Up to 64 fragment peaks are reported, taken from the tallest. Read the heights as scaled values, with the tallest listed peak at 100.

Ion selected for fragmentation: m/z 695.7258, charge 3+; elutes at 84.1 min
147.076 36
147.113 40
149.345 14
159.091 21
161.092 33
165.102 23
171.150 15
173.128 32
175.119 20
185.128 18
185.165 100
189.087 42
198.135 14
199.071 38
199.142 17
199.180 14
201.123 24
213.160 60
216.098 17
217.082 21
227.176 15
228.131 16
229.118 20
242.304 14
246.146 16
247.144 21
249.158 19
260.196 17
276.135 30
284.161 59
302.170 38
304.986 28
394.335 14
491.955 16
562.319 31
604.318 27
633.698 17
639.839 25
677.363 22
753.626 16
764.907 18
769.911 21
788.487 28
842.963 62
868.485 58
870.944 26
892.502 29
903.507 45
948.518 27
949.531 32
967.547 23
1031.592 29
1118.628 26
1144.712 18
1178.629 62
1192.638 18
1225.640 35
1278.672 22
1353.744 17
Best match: TSLVFALKEEVGTLHEALK - very high, 99%
Chemical formula: C95H157N23O29 | Calculated mass: 2084.1518 Da | Matched intensity: 32% | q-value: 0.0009 | Neutral mass: 2084.156 Da | Residues whose order the peaks leave open: T1-S2, F5-L7, G12-A17
Identified fragments:
- 842.963: y15++
- 284.161: b3-H2O
- 868.485: y8
- 189.087: b2
- 147.113: y1
- 302.170: b3
- 1225.640: y11
- 161.092: a2
- 949.531: y9-H2O
- 892.502: y16++
- 604.318: y11-H2O++
- 967.547: y9
- 677.363: y12++
- 1353.744: y12
- 260.196: y2

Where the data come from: enzyme=trypsin. Data were collected with HCD fragmentation on Q Exactive HF-X.